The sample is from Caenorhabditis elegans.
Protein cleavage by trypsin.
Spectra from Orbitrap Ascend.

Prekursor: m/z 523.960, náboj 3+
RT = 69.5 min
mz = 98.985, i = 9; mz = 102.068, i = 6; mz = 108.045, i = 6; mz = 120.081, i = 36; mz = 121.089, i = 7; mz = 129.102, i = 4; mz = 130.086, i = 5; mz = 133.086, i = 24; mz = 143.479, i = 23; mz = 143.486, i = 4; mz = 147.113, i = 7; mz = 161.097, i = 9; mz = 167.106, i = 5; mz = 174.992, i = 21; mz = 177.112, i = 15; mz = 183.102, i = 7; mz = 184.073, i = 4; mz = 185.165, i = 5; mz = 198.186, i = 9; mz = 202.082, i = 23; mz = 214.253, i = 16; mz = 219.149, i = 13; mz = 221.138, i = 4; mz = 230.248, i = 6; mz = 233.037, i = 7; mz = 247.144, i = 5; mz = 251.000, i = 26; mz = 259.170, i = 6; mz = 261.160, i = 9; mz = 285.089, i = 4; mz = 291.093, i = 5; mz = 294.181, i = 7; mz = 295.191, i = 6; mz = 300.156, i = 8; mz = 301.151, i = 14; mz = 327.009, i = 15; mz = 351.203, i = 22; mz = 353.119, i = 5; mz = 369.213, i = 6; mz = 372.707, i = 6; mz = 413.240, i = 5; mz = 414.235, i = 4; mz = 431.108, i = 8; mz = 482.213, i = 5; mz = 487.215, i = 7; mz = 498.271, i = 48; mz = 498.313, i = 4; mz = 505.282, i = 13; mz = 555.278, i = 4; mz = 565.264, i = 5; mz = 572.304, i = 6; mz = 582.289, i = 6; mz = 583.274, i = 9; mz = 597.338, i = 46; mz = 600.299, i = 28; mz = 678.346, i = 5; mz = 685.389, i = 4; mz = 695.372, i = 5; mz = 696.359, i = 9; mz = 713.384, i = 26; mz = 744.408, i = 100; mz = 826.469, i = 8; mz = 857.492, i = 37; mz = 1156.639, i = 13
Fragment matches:
ion	m/z
y1 +K	147.113
y2 +F	294.181
y3 +G	351.203
y4 +F	498.271
y5 +V	597.338
y6 +F	744.408
y6 2+	372.707
y7 +L	857.492
y10 +DAL	1156.639
b2 +SN	202.082
b3 +V	301.151
b4 +I	414.235
b6 +DA	600.299
b7 +L	713.384
b8 +L	826.469
y1-H2O	129.102
y1-NH3	130.086
b2-H2O	184.073
b6-H2O	582.289
b6-NH3	583.274
b7-H2O	695.372
b7-NH3	696.359
a6	572.304
a7	685.389
internal FV-CO	219.149
internal FV	247.144
internal LF	261.160
internal IDA	300.156
internal IDAL	413.240
immonium F	120.081
Assignment: SNVIDALLFVFGFK 99%
Modified residues: none
Intensity explained: 63%
Bond coverage: 11 of 13
Protein match: Chromosome condensation protein dpy-27 (dpy-27, P48996)
Residues: 129-142
Taxon: Caenorhabditis elegans
Neutral mass: 1568.858 Da
Order not shown by the fragments: S1-N2, D5-A6